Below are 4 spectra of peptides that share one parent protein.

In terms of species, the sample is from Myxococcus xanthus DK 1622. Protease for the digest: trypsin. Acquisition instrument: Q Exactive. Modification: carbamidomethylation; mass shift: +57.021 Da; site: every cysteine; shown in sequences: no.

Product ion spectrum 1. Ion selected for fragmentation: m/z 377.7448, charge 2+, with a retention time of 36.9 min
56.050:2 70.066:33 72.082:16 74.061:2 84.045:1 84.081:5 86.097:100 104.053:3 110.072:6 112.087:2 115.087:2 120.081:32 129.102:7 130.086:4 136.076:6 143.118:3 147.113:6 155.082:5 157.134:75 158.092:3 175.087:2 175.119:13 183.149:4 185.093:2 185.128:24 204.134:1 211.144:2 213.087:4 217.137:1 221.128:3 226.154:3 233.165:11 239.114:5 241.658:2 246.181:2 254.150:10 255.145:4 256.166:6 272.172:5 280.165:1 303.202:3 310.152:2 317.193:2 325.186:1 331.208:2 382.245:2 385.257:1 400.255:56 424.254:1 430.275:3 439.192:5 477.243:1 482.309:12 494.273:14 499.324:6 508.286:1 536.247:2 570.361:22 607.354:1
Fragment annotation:
147.11	y1+ +K
246.18	y2+ +V
303.20	y3+ +G
400.26	y4+ +P
499.32	y5+ +V
570.36	y6+ +A
185.13	b2+ +AL
256.17	b3+ +A
129.10	y1-H2O+
130.09	y1-NH3+
382.25	y4-H2O+
157.13	a2+
155.08	PG internal
254.15	VPG internal
325.19	AVPG internal
70.07	immonium P
72.08	immonium V
84.08	immonium K-NH3
86.10	immonium L/I
Peptide: ALAVPGVK
Estimated probability: 99%
Other possibilities: n/a

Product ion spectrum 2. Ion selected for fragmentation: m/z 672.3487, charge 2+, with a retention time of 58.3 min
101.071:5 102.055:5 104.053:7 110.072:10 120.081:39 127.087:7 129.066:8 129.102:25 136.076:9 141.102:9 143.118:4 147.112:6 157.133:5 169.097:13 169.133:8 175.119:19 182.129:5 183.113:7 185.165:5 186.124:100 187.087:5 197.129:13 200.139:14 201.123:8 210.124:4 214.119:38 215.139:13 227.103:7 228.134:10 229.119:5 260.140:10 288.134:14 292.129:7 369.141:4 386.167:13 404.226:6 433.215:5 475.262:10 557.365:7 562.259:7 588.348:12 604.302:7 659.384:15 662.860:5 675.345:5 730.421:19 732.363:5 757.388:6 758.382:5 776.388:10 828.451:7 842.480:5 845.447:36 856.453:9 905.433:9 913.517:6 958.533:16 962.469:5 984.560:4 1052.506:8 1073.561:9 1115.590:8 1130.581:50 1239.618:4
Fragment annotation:
175.12	y1+ +R
404.23	y4+ +SAA
475.26	y5+ +A
588.35	y6+ +L
659.38	y7+ +A
730.42	y8+ +A
845.45	y9+ +D
958.53	y10+ +I
1073.56	y11+ +D
1130.58	y12+ +G
214.12	b2+ +NV
386.17	b4+ +GD
369.14	b4-NH3+
186.12	a2+
201.12	DI-CO internal
229.12	DI internal
Peptide: NVGDIDAALASAAR
Estimated probability: 99%
Other possibilities: n/a

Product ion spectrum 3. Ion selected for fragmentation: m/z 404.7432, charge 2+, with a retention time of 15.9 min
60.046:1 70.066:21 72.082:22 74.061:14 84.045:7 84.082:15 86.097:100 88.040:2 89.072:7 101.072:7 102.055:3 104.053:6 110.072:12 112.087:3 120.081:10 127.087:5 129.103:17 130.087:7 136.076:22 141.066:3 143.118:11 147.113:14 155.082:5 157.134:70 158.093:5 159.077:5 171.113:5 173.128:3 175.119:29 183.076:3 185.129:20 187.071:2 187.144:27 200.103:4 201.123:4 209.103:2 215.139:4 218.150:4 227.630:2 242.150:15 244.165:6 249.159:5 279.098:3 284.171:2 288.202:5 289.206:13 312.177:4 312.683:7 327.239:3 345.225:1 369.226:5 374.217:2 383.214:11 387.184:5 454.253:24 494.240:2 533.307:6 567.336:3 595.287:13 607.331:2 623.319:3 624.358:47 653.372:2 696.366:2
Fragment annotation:
175.12	y1+ +R
312.18	y2+ +H
383.21	y3+ +A
454.25	y4+ +A
227.63	y4++
567.34	y5+ +L
284.17	y5++
624.36	y6+ +G
312.68	y6++
369.23	y7++ +L
185.13	b2+ +AL
242.15	b3+ +G
158.09	y1-NH3+
607.33	y6-NH3+
157.13	a2+
143.12	LG-CO internal
171.11	LG internal
209.10	AH internal
86.10	immonium L/I
110.07	immonium H
112.09	immonium R-NH3
Peptide: ALGLAAHR
Estimated probability: 99%
Other possibilities: n/a

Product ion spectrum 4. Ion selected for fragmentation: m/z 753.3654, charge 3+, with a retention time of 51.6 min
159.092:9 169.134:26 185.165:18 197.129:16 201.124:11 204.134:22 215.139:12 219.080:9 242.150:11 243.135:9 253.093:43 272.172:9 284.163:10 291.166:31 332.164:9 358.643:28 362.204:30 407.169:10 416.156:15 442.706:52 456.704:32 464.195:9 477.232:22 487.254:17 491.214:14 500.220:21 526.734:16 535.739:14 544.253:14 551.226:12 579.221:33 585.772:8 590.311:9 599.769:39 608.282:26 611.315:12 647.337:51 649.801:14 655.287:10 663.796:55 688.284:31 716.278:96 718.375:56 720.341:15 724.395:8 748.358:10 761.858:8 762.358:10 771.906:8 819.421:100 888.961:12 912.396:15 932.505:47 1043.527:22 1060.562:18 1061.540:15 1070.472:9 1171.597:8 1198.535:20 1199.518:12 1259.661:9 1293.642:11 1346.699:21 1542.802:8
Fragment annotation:
204.13	y2+ +GK
291.17	y3+ +S
362.20	y4+ +A
477.23	y5+ +D
590.31	y6+ +L
647.34	y7+ +G
718.38	y8+ +A
819.42	y9+ +T
932.51	y10+ +L
1060.56	y11+ +Q
1259.66	y13+ +AQ
1346.70	y14+ +S
1542.80	y16+ +PV
771.91	y16++
253.09	b2+ +HD
416.16	b3+ +Y
579.22	b4+ +Y
716.28	b5+ +H
358.64	b5++
407.17	b6++ +P
912.40	b7+ +V
456.70	b7++
500.22	b8++ +S
1070.47	b9+ +A
535.74	b9++
1198.54	b10+ +Q
599.77	b10++
663.80	b11++ +Q
720.34	b12++ +L
1043.53	y11-NH3+
1171.60	y12-NH3+
491.21	b8-H2O++
526.73	b9-H2O++
655.29	b11-NH3++
761.86	b13-H2O++
762.36	b13-NH3++
551.23	a4+
688.28	a5+
169.13	PV-CO internal
197.13	PV internal
215.14	LT internal
242.15	QL internal
284.16	PVS internal
464.20	YYH internal
611.32	PVSAQQ internal
Peptide: HDYYHPVSAQQLTAGLDASGK
Estimated probability: 99%
Other possibilities: n/a

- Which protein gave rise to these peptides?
  Isoquinoline 1-oxidoreductase, beta subunit (iorB, Q1D2Y3).

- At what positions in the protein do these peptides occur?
  ALAVPGVK (248-255), NVGDIDAALASAAR (326-339), HDYYHPVSAQQLTAGLDASGK (442-462), ALGLAAHR (610-617).

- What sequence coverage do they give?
  7% coverage, from 51 of 753 residues.